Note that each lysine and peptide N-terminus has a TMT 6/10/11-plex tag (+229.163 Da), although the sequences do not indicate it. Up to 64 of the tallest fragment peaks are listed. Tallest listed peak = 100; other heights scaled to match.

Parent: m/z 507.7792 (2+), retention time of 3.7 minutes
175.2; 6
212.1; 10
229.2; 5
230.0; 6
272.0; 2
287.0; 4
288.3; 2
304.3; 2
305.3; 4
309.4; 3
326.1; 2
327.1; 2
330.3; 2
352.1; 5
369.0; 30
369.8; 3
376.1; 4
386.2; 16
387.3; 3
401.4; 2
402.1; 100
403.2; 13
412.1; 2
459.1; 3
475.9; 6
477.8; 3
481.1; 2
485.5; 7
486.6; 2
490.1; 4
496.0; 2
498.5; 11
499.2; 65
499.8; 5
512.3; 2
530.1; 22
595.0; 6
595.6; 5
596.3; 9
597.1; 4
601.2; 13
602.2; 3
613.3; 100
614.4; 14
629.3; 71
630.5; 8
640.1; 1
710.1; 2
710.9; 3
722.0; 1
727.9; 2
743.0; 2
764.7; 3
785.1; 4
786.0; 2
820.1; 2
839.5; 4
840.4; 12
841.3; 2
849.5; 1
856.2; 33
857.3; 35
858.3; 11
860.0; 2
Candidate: GDQVPNR, probable, 95%
Modified residues: only the fixed ones
Error: -1.8 ppm
Share of listed intensity explained: 66%
Protein: Cell division cycle and apoptosis regulator protein 1 (CCAR1, Q8IX12)
Residues whose order the peaks leave open: P5-N6
Assigned peaks:
- y1, 175.2
- y3, 386.2
- y5, 613.3
- b1, 287.0
- b2, 402.1
- b3, 530.1
- b4, 629.3
- b6, 840.4
- y3-NH3, 369.0
- y5-NH3, 596.3
- precursor-H2O²⁺, 499.2
- y3 M+1, 387.3
- b2 M+1, 403.2
- y5-NH3 M+1, 597.1
- y5 M+1, 614.4
- b6 M+1, 841.3

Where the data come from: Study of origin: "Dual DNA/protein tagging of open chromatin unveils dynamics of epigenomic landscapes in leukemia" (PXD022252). Derived from Homo sapiens. Experimental condition: material: nuclear lysate; extract: streptavidin enrichment of biotin-tagged chromatin proteins. Proteolytic enzyme: trypsin. Instrument: LTQ Orbitrap, CID. Fragments were measured at unit resolution, so match them within 0.5 m/z.